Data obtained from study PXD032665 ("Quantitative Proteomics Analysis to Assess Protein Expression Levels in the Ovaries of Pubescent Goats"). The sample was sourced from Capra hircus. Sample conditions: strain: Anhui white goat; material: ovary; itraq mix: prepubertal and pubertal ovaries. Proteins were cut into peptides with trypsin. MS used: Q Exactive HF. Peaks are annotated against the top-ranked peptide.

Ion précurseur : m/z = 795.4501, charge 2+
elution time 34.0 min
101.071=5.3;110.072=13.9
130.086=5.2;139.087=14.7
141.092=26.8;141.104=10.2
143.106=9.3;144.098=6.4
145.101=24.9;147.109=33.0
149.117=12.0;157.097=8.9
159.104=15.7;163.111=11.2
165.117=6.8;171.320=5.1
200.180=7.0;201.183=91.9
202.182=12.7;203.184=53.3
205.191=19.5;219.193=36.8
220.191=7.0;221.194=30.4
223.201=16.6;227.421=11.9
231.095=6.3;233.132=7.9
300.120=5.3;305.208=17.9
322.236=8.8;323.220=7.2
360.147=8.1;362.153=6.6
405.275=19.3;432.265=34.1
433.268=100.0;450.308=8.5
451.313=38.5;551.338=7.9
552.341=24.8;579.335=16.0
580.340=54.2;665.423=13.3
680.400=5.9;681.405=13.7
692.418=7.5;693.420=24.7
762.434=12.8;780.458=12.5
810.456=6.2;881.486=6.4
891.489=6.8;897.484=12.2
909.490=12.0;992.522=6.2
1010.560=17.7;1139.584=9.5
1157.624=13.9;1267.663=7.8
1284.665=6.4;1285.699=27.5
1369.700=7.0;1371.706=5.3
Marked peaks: 451.313 y1 +K[+304.2054] | 681.405 y3 +TE | 810.456 y4 +E | 897.484 y5 +S | 1157.624 y7 +FL | 433.268 b1 +[+304.2054]-Q | 580.340 b2 +F | 693.420 b3 +L | 780.458 b4 +S | 909.490 b5 +E | 1010.560 b6 +T | 1139.584 b7 +E | 762.434 b4-H2O | 891.489 b5-H2O | 992.522 b6-H2O | 405.275 a1 | 552.341 a2 | 665.423 a3 | 101.071 imm(Q) | 305.208 whole tag
Leading candidate: [+304.2054]-QFLSETEK[+304.2054]
Chance of being right: 0.99
Elemental formula: C57[13C]14H116N16[15N]2O22
Mass error: -4.1 ppm
Explained intensity: 38%
Bond coverage: 7 of 7
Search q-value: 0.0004
Neutral mass: 1588.886 Da